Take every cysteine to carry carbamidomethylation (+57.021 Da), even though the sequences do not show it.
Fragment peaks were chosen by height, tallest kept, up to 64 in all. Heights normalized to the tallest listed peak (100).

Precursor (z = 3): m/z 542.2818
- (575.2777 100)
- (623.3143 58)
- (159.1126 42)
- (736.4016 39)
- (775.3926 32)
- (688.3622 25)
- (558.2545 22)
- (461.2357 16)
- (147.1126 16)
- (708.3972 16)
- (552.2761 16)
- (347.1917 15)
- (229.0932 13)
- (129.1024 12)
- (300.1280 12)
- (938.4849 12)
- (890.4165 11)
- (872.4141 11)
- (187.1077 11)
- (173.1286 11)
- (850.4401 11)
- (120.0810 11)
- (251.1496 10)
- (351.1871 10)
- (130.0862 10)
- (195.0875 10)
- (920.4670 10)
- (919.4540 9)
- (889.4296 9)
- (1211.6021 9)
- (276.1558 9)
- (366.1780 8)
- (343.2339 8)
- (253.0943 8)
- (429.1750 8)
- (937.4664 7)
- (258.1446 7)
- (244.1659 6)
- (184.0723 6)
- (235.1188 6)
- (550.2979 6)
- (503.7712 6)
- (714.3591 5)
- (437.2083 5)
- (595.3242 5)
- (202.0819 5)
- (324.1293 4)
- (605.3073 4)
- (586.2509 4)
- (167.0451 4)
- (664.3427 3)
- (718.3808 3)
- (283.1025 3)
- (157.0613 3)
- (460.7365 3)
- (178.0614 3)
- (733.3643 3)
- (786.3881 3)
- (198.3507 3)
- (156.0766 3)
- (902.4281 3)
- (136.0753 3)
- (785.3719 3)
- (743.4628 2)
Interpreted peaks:
- y1, 147.11
- y2, 276.16
- y3, 347.19
- y4, 461.24
- y5, 575.28
- y6, 688.36
- y7, 775.39
- y8, 889.43
- b2, 187.11
- b5, 552.28
- b6, 623.31
- b7, 736.40
- b8, 850.44
- b9, 937.47
- y1-18, 129.10
- y1-17, 130.09
- y2-18, 258.14
- y5-17, 558.25
- y8-17, 872.41
- b6-18, 605.31
- b7-18, 718.38
- b9-18, 919.45
- a2, 159.11
- int NS-18, 184.07
- int NS, 202.08
- int NN, 229.09
- int LH, 251.15
- int HD, 253.09
- int NNA, 300.13
- int HDA, 324.13
- int LHD, 366.18
- int NNAE, 429.18
Sequence: SVLHDALNSINNAEK
Posterior probability: 99%
Monoisotopic mass: 1623.8216 Da
Error: +1.2 ppm
Share of listed intensity explained: 75%
Bonds covered: 11 of 14
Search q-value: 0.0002
Organism: Sordaria macrospora
Precursor neutral mass: 1623.824 Da
Cleavage: one end was not made by the enzyme
Order not shown by the fragments: S1-V2, L3-D5

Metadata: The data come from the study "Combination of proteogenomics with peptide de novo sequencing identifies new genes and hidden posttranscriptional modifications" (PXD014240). The sample was taken from Sordaria macrospora. Conditions of this sample: strain: R19027 (wild type); genotype: wild type; genome: PRJNA391581; material: mycelium; time: 7 days; medium: BMM liquid medium; method: trypsin digestion, pH 8. Cleaved with trypsin.